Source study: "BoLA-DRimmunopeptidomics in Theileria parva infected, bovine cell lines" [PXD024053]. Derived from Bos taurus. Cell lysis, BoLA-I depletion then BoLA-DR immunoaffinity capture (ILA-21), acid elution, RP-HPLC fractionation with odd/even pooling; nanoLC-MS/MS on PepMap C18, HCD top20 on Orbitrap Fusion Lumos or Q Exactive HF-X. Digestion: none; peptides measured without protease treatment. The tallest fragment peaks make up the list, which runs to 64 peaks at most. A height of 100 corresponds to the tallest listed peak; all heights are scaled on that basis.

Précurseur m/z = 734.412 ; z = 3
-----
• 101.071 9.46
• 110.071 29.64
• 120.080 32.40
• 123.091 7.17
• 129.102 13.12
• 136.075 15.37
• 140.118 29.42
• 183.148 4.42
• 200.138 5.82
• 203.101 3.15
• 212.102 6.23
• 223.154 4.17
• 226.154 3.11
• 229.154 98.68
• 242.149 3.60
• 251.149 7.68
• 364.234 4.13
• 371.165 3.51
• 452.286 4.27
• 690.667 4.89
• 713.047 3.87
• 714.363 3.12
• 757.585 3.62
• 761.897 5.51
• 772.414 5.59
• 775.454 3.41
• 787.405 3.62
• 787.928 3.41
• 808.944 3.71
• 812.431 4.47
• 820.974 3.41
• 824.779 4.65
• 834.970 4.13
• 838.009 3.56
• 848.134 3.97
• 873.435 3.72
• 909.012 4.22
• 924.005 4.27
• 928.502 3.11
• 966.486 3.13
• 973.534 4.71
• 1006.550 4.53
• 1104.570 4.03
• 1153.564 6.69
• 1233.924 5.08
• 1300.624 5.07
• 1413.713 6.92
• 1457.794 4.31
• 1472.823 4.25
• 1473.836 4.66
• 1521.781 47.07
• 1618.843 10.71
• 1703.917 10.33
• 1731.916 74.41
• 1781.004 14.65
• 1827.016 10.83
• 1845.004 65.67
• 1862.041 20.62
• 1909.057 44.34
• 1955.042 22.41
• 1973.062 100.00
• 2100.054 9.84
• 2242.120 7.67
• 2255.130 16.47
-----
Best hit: M[+15.9949]PQKEFFLQRSLPLLQPL [tentative]
Ion assignments: 1973.06 b16 | 229.15 y2 | 1731.92 b14 | 1845.00 b15 | 1521.78 b12 | 1909.06 b16-CH4SO | 120.08 immonium F | 1955.04 b16-H2O | 1781.00 b15-CH4SO | 1618.84 b13 | 1703.92 a14 | 101.07 immonium Q | 1457.79 b12-CH4SO | 452.29 y4-H2O | 242.15 int. LQ